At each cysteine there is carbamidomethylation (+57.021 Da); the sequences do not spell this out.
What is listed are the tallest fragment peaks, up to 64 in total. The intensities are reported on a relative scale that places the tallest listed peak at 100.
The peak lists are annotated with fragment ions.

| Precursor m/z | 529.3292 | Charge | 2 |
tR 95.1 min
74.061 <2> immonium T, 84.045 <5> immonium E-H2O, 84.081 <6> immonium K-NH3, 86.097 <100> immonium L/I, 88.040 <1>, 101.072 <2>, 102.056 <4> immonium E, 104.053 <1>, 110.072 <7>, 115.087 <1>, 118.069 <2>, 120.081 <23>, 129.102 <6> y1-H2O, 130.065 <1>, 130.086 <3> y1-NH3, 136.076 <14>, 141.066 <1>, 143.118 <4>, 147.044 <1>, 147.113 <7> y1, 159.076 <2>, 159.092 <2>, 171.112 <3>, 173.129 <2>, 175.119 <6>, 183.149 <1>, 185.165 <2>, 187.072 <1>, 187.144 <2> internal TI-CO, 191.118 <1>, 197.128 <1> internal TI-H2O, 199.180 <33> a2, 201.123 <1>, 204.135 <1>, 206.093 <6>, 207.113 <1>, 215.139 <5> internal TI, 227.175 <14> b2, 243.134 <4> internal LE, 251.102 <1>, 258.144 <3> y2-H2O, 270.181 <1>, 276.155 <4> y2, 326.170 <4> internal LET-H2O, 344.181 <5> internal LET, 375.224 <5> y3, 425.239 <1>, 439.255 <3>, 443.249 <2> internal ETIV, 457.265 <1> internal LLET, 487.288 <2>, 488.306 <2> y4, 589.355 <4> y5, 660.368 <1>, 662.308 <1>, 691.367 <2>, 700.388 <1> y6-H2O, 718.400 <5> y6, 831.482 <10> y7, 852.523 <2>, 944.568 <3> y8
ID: ILLETIVEK
Estimated confidence: 0.99
Formula: C49H88N10O15
Error: +0.7 ppm
Bonds covered: 8 of 8
Order not fixed by the main ion series: none

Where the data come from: The sample analysed here came from Glycine max. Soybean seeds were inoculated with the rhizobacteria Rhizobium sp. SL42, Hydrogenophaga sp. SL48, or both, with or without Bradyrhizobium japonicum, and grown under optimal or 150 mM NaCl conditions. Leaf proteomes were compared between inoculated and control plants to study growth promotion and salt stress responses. The protein sample was treated with trypsin for digestion. Which instrument? Q Exactive HF.